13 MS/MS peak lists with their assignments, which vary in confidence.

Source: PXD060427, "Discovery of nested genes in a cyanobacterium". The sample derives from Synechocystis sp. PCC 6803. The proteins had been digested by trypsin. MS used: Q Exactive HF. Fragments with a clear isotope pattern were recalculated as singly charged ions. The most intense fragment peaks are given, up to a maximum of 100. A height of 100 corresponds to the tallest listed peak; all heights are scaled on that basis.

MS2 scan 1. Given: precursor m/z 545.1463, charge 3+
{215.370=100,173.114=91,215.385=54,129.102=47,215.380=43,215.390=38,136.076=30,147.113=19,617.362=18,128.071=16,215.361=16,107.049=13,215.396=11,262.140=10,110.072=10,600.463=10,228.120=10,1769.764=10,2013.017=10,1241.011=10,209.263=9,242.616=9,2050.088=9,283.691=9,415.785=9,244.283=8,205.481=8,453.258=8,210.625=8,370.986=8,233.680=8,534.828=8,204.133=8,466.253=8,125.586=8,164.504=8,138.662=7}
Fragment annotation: no ion series assigned
Top hit: unidentified

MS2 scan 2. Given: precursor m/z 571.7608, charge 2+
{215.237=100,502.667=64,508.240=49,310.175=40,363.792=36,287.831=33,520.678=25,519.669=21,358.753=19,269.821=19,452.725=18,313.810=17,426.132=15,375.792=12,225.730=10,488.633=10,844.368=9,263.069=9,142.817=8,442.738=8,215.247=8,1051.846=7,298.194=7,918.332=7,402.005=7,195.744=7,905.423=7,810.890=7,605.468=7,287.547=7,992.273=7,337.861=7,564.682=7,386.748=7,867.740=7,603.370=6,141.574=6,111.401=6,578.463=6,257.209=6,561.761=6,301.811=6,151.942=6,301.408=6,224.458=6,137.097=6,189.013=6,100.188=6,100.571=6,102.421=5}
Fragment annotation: no ion series assigned
Top hit: no confident match

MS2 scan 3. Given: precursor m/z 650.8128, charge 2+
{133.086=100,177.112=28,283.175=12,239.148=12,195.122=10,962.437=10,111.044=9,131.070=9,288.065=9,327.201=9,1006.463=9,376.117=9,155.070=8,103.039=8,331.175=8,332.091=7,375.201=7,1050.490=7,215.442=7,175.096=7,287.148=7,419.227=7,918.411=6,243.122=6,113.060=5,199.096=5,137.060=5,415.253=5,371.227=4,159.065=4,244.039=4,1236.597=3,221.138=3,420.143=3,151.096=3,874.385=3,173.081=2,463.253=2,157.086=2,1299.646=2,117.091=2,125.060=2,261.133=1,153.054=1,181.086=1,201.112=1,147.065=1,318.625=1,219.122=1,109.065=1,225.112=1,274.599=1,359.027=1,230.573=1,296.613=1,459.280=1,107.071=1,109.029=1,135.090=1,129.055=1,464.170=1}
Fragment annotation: no ion series assigned
Top hit: unidentified

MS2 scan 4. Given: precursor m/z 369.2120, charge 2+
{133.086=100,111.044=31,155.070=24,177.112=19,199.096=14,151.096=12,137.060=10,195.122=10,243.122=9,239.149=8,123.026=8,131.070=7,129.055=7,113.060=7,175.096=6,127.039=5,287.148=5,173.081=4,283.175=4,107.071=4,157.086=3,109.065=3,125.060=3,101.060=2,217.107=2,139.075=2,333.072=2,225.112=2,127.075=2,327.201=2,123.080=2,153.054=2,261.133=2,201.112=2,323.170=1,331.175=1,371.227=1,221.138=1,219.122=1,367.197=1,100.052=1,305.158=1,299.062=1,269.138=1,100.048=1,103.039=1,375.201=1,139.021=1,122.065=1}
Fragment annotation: no ion series assigned
Top hit: unidentified

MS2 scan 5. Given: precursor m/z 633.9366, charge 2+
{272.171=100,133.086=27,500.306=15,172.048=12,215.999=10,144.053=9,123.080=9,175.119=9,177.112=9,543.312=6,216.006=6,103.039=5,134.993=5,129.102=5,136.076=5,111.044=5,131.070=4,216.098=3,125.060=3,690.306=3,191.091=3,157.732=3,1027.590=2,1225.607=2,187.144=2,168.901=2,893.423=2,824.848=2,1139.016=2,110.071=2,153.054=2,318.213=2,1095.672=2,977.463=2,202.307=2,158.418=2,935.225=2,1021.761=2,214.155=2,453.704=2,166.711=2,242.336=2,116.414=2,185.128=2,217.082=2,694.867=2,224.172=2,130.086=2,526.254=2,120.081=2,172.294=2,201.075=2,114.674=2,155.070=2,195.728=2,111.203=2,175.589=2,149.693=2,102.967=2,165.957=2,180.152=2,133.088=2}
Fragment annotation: no ion series assigned
Top hit: no peptide assigned

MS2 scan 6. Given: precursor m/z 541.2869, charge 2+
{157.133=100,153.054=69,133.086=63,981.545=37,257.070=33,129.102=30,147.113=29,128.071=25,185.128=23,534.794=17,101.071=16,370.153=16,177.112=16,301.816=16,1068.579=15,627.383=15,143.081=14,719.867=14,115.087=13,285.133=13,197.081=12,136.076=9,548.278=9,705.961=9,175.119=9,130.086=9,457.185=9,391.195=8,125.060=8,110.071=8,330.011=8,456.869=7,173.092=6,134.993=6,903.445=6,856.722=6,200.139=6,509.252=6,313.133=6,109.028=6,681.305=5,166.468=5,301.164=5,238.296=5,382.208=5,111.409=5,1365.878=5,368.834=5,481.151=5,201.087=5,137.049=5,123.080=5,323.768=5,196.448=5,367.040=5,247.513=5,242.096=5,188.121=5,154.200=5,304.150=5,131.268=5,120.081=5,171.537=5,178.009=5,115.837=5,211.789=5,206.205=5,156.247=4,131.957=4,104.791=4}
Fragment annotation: 147.113 y1 +K, 129.102 y1-H2O, 130.086 y1-NH3, 101.071 imm(Q), 136.076 imm(Y)
Top hit: KYWQESLK, probability 0.25; something unlisted, probability 0.75

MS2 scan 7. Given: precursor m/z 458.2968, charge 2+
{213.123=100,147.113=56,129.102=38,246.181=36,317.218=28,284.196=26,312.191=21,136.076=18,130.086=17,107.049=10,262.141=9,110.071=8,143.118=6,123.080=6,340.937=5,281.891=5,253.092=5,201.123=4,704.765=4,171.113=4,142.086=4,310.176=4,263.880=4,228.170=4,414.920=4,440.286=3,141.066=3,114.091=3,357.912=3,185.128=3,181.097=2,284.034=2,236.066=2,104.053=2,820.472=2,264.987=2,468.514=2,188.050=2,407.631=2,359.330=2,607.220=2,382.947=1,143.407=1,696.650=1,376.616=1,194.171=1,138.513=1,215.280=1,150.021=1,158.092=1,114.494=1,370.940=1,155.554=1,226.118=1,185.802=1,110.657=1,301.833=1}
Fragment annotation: no ion series assigned
Top hit: unassigned

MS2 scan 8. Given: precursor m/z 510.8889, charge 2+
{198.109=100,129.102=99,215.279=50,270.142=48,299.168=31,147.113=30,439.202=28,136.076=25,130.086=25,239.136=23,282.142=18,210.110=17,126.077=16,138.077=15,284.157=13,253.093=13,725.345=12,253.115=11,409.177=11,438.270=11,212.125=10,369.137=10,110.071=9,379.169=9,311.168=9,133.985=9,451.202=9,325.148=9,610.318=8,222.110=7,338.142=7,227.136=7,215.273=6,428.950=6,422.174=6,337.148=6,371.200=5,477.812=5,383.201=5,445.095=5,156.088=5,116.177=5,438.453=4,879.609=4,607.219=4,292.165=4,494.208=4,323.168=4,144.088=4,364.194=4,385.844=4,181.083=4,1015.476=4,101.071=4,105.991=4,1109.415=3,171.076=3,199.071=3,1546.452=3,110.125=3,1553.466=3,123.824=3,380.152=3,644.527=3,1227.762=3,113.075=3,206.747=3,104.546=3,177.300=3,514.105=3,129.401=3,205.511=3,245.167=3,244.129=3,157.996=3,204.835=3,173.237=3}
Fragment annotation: no ion series assigned
Top hit: none found

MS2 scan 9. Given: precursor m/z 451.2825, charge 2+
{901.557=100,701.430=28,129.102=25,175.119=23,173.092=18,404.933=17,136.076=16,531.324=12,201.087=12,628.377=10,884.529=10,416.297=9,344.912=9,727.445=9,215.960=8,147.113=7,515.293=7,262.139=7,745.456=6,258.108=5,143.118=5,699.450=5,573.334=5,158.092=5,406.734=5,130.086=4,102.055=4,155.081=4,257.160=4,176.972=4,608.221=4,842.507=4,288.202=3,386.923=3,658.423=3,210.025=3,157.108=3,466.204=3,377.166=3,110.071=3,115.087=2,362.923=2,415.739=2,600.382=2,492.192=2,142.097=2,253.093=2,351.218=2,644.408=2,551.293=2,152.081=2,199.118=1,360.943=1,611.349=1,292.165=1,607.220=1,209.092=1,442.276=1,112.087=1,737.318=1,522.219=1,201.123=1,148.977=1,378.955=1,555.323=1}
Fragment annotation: 175.119 y1 +R, 658.423 y6, 745.456 y7 +S, 515.293 b5, 628.377 b6 +I, 727.445 b7 +V, 157.108 y1-H2O, 158.092 y1-NH3, 257.160 y2-NH3, 611.349 b6-NH3, 600.382 a6, 699.450 a7, 442.276 precursor-H2O^2+, 901.557 precursor, 112.087 imm(R-NH3)
Top hit: RSSALIVR, probability 0.85; something unlisted, probability 0.15

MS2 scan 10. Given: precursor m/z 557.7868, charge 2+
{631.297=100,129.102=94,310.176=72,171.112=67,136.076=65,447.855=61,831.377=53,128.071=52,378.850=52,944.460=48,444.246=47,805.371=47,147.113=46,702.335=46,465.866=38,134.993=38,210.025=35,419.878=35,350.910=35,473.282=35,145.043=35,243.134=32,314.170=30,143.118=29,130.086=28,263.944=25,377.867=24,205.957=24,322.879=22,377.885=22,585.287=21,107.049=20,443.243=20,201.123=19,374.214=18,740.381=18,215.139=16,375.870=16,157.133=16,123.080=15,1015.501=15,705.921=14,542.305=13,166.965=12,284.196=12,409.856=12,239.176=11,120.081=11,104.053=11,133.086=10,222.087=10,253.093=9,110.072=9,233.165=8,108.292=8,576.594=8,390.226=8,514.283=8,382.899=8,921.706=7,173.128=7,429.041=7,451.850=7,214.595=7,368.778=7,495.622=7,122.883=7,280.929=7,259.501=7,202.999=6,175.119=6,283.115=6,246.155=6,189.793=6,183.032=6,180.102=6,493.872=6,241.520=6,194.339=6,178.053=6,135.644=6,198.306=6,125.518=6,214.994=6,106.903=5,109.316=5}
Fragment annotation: no ion series assigned
Top hit: no reliable match

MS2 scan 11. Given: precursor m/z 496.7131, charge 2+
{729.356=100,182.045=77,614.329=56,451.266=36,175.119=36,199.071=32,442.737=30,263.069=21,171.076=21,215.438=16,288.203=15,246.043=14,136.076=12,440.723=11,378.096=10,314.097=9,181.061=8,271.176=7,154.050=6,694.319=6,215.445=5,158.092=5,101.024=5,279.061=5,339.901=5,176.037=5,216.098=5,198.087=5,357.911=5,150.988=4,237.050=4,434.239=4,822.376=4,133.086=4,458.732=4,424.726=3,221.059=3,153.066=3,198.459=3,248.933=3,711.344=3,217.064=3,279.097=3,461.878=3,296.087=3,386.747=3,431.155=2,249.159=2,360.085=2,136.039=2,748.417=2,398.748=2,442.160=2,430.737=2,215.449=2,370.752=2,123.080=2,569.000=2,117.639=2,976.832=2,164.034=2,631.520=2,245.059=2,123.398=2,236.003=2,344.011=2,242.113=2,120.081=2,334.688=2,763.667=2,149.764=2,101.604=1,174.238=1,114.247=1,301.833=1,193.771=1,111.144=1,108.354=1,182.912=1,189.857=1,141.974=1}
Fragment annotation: no ion series assigned
Top hit: unknown

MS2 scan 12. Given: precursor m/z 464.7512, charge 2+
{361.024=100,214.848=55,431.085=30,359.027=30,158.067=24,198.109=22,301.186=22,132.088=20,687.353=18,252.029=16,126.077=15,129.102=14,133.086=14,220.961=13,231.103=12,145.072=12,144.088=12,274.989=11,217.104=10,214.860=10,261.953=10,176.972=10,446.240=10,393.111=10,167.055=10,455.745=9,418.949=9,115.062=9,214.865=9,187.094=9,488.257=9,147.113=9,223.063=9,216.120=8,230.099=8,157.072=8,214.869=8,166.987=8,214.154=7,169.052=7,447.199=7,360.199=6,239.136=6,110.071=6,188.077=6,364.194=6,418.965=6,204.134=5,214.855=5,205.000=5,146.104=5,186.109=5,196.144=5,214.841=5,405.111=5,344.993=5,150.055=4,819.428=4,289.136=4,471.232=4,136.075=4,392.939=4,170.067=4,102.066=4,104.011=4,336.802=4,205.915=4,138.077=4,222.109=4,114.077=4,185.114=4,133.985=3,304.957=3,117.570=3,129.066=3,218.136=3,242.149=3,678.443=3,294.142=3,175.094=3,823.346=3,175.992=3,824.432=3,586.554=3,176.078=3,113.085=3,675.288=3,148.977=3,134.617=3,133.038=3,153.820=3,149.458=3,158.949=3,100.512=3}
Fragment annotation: no ion series assigned
Top hit: unidentified

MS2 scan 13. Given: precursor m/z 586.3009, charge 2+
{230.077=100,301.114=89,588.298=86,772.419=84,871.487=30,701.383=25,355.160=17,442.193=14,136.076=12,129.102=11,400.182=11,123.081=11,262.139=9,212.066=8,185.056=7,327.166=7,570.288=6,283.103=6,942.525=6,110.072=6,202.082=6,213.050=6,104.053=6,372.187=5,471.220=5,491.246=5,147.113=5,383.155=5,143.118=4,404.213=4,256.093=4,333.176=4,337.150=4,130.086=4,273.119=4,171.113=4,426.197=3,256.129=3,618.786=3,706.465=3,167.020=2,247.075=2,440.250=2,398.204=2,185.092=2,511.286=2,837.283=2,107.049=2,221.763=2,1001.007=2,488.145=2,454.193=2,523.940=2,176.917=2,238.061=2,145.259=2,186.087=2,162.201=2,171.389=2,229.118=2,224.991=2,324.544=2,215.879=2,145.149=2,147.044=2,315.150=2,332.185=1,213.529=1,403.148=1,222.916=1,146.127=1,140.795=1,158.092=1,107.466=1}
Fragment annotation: 147.113 y1 +K, 701.383 y6, 871.487 y8 +GL, 942.525 y9 +A, 230.077 b2 +DN, 301.114 b3 +A, 471.220 b5 +GL, 129.102 y1-H2O, 130.086 y1-NH3, 212.066 b2-H2O, 213.050 b2-NH3, 283.103 b3-H2O, 454.193 b5-NH3, 202.082 a2, 273.119 a3, 143.118 internal GL-CO, 158.092 internal NA-CO, 171.113 internal GL, 186.087 internal NA
Top hit: DNAGLNTPLEK, probability 0.20; DNAGNLTPLEK, probability 0.10; something unlisted, probability 0.70
The order of two neighbouring residues is in doubt.